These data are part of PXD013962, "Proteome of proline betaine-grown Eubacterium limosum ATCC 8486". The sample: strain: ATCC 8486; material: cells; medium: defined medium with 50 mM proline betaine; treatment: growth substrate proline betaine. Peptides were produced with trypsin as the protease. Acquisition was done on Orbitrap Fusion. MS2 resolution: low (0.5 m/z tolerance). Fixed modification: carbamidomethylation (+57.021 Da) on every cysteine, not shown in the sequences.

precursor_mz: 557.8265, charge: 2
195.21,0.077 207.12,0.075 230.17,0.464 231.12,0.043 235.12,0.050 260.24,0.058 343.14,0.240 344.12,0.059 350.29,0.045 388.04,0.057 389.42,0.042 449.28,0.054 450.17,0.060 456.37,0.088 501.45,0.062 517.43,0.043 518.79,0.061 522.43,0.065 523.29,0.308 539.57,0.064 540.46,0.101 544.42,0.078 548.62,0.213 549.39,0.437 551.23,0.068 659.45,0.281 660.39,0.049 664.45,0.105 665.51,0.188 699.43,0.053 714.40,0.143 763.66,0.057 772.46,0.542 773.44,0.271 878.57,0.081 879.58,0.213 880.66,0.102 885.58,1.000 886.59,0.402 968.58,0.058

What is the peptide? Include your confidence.
TQIIDGNLLK (99%)

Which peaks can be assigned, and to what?
260.24 → y(2)+
544.42 → y(5)+
659.45 → y(6)+
772.46 → y(7)+
885.58 → y(8)+
230.17 → b(2)+
343.14 → b(3)+
456.37 → b(4)+
968.58 → b(9)+
714.40 → a(7)+
660.39 → y(6)+ 13C
773.44 → y(7)+ 13C
886.59 → y(8)+ 13C

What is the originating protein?
Dihydroxyacetone kinase (B2M23_10075, A0AAC9QUE5), residues 3 to 12; number of other genes with the same peptide: 2.

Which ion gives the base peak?
The ion observed at m/z 885.58 is y(8)+. It represents the last 8 residues (IIDGNLLK), charge 1+.

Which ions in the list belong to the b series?
b2, b3, b4 and b9.